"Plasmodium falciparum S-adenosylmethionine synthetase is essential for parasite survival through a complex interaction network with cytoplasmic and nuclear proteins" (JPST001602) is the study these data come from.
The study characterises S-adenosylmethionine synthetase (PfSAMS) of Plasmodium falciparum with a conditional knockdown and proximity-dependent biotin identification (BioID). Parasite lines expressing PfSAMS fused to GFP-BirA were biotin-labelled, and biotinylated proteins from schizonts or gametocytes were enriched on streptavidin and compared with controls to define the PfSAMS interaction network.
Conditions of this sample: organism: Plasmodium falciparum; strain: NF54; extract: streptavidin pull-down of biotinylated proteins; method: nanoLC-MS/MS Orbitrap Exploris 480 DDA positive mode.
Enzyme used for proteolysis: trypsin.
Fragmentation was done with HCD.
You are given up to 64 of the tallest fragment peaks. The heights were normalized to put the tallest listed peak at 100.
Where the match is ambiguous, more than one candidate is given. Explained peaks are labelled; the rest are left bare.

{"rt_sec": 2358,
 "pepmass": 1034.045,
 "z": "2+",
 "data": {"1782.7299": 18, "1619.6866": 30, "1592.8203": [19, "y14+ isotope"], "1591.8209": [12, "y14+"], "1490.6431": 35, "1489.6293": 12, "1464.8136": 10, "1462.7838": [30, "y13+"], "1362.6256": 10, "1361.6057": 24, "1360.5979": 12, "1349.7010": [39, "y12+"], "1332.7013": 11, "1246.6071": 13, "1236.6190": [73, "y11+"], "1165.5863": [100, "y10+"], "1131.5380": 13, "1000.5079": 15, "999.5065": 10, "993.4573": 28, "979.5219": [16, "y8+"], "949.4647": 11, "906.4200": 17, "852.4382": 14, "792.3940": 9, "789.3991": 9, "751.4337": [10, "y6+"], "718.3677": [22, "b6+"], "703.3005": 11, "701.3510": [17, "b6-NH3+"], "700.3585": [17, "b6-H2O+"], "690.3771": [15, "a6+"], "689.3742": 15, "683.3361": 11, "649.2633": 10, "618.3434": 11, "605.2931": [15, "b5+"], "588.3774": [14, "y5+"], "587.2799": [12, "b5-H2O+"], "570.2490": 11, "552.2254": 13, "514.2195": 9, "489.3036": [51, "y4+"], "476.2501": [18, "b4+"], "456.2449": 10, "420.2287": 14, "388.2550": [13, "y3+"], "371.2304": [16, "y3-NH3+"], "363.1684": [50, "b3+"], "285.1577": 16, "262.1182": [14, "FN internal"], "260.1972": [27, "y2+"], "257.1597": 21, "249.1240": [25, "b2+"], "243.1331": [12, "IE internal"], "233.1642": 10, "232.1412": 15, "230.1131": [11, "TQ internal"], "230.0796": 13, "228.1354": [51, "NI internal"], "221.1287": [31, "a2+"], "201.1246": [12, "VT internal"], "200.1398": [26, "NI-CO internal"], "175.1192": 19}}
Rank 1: TFNIELLAGENNYVTQLK, probability 99%
Cleavages seen: 13 of 17
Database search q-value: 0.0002
Observed mass: 2066.075 Da
Residues whose order the peaks leave open: T1-F2, G9-E10, L17-K18